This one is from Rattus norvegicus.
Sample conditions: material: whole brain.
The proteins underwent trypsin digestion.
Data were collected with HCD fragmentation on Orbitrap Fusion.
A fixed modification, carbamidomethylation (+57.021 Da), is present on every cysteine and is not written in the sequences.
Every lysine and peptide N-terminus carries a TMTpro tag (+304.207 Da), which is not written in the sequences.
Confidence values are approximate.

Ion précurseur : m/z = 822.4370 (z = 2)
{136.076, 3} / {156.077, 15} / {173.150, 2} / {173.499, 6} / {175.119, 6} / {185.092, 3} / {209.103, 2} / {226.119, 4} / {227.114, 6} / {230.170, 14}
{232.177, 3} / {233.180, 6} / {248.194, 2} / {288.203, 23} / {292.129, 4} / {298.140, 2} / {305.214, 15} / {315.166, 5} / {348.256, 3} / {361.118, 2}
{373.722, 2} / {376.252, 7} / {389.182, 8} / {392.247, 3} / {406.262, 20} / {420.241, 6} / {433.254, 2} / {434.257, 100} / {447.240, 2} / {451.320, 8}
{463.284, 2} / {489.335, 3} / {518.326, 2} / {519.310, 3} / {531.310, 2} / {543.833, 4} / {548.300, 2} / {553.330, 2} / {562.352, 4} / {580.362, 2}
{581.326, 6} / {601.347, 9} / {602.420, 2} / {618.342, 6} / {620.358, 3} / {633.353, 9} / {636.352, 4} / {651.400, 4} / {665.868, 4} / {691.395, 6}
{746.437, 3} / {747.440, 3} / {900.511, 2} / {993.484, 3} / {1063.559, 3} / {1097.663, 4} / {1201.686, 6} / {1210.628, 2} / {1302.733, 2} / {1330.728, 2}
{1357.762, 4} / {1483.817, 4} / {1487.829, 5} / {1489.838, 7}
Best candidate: EFPEADAEK
Chance of being right: 0.90
Modified residues: only the fixed ones | Calculated monoisotopic mass: 1642.8699 Da | Explained intensity: 42% | Cleavages seen: 5 of 8 | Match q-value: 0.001 | Protein match: Histone-lysine N-methyltransferase 2D (Kmt2d, A0A0G2JVD6) | Precursor neutral mass: 1642.859 Da
Interpreted peaks:
| m/z | ion |
|---|---|
| 298.14 | internal-PEA |
| 305.21 | cleaved tag |
| 406.26 | a1 |
| 434.26 | b1 |
| 451.32 | y1 |
| 553.33 | a2 |
| 562.35 | y2-H2O |
| 580.36 | y2 |
| 581.33 | b2 |
| 651.40 | y3 |
| 993.48 | b6 |
| 1063.56 | y7 |
| 1210.63 | y8 |